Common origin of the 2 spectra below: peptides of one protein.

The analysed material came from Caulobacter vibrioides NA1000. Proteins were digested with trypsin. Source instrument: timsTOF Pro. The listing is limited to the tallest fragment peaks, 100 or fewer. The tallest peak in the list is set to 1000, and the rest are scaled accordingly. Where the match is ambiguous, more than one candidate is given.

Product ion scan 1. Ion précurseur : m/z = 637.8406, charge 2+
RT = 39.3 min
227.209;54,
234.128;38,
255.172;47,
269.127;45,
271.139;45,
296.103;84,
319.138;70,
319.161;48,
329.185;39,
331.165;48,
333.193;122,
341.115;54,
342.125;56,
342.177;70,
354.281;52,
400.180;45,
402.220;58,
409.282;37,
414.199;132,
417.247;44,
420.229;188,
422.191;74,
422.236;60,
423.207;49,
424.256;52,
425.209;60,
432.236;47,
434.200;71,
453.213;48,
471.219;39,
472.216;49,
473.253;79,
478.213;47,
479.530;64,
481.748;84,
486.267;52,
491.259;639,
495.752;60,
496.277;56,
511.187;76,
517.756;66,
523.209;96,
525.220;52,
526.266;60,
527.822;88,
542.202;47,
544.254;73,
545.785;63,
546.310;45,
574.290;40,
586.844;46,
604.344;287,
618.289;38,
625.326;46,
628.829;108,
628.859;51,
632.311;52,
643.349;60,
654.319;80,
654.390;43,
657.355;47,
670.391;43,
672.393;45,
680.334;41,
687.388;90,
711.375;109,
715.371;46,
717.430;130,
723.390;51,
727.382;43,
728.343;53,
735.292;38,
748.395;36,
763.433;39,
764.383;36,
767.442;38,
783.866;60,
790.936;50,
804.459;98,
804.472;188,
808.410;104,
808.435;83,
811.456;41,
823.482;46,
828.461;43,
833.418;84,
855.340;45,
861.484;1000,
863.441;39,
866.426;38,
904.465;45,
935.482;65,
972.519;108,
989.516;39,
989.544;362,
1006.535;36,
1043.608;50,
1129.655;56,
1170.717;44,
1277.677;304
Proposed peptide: GDLQGSLLASWK
Confidence in the match: secure, 99%
Fragment ions: y(8) at 861.484 | y(4) at 491.259 | y(9) at 989.544 | y(5) at 604.344 | y(3) at 420.229 | b(4) at 414.199 | y(6) at 717.430 | y(2) at 333.193 | precursor-H2O 2+ at 628.829 | y(9)-NH3 at 972.519 | y(7) at 804.459 | b(7)-NH3 at 654.319 | y(4)-H2O at 473.253 | y(8)-H2O 2+ at 422.236 | y(3)-H2O at 402.220 | y(9)-H2O 2+ at 486.267 | b(5)-H2O at 453.213 | b(5) at 471.219

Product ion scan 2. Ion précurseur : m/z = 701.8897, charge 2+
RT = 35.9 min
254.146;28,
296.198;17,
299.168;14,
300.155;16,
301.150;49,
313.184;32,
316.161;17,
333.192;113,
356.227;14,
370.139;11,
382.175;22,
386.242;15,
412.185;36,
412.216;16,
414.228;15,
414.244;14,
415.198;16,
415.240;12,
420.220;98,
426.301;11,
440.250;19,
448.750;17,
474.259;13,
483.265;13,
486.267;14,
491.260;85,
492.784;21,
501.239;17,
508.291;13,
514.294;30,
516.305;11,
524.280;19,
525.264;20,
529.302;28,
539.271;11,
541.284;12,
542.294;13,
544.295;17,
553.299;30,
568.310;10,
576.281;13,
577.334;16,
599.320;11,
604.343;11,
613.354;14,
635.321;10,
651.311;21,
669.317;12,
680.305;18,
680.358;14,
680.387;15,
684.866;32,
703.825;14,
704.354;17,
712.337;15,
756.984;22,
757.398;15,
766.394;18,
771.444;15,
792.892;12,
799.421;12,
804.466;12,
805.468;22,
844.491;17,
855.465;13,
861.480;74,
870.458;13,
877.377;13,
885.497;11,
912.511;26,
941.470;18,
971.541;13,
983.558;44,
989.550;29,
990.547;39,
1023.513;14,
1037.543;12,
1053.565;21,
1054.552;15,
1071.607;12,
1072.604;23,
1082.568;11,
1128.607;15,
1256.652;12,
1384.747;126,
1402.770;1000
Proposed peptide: KGDLQGSLLASWK
Confidence in the match: secure, 99%
Fragment ions: precursor at 1402.770 | y(2) at 333.192 | y(3) at 420.220 | y(4) at 491.260 | y(8) at 861.480 | b(3) at 301.150 | b(10) at 983.558 | a(5) at 514.294 | y(9) at 989.550 | b(9) at 912.511 | b(11)-NH3 at 1053.565 | b(5)-NH3 at 525.264 | b(5)-H2O at 524.280 | y(2)-NH3 at 316.161 | b(6) 2+ at 300.155 | a(4) at 386.242 | b(4) at 414.228 | y(9)-H2O 2+ at 486.267 | internal-LQG at 299.168 | b(10)-H2O 2+ at 483.265 | b(5) at 542.294 | y(9)-H2O at 971.541 | b(8) at 799.421 | y(7) at 804.466 | b(12) at 1256.652 | b(7)-NH3 at 669.317 | b(6) at 599.320 | y(5) at 604.343

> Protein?
N-acetyl-glucosamine/N-acetyl-chitin oligosaccharide outer membrane transporter nagA (nagA, A0A0H3C6W8).

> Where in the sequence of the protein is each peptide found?
KGDLQGSLLASWK (192-204), GDLQGSLLASWK (193-204).

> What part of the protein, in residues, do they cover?
13 of 889 residues covered (1%).